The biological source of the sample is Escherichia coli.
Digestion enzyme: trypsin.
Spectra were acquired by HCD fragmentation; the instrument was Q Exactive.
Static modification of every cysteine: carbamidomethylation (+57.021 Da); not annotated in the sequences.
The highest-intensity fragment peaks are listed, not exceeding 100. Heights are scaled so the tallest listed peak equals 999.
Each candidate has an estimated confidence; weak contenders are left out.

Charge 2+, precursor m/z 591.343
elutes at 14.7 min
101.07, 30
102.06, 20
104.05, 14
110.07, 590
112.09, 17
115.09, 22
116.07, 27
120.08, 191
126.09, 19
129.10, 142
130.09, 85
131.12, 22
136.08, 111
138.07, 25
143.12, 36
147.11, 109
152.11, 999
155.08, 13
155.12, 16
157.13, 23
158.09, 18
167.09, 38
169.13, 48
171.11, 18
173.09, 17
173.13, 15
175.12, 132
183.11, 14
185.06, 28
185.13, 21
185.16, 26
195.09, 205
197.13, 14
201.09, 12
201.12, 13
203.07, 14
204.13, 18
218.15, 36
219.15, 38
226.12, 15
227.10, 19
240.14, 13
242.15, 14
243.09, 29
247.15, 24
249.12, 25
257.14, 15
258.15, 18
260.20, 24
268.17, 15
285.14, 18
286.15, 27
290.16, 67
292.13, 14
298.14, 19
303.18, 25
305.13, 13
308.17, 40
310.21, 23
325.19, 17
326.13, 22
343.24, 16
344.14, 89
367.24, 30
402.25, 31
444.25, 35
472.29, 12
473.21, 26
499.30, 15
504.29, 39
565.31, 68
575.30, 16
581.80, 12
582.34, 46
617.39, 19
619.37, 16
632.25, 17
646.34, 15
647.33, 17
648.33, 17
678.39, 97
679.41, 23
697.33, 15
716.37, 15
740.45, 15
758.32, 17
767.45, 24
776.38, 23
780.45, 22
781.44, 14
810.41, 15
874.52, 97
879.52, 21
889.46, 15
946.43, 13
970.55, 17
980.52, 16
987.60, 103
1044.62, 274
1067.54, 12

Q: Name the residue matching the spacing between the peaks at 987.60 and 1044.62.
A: The two peaks differ by 57.02; this matches glycine (G), residue mass 57.02.

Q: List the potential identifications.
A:
1) HGLK[Crotonyl]LYVQR | 0.99

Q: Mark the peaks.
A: 110.07 = imm(H) | 1044.62 = y8+ | 195.09 = b2+ | 175.12 = y1+ | 136.08 = imm(Y) | 987.60 = y7+ | 678.39 = y5+ | 874.52 = y6+ | 565.31 = y4+ | 290.16 = b3-H2O+ | 582.34 = parent-H2O++ | 308.17 = b3+ | 504.29 = b4+ | 167.09 = a2+ | 143.12 = internal-GL-CO | 402.25 = y3+ | 367.24 = internal-GLK[Crotonyl] | 101.07 = imm(Q) | 286.15 = y2-NH3+ | 303.18 = y2+ | 310.21 = internal-LK[Crotonyl] | 879.52 = b7+ | 158.09 = y1-NH3+ | 171.11 = internal-GL | 112.09 = imm(R-NH3)

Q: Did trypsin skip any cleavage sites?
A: Missed cleavages: none.